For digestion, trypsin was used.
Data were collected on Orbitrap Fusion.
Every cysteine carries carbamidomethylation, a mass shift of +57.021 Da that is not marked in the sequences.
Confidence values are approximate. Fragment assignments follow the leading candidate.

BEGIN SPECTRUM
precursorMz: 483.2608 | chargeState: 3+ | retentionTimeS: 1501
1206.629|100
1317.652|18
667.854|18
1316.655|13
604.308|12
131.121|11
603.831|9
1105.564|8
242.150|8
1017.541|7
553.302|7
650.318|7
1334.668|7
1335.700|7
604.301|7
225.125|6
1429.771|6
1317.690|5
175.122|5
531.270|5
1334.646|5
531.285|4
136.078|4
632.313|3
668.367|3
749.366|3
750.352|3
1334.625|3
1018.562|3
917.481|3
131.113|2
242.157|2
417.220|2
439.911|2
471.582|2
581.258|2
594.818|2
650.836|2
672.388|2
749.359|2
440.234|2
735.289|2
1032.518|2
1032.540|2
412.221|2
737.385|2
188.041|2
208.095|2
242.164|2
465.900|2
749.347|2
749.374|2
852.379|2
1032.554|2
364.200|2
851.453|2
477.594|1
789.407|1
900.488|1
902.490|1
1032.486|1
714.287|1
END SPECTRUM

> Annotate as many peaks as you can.
175.122 y1; 581.258 y4; 749.359 y6; 1018.562 y8; 1105.564 y9; 553.302 y9++; 1206.629 y10; 1334.668 y11; 667.854 y11++; 242.150 b2; 594.818 y10-H2O++; 1316.655 y11-H2O; 1317.652 y11-NH3; 225.125 b2-NH3; 412.221 b4-H2O; 136.078 immonium Y

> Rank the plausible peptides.
LQTSLRPAYQDR (high, 99%)

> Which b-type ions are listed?
b2.

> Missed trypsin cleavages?
The peptide contains none.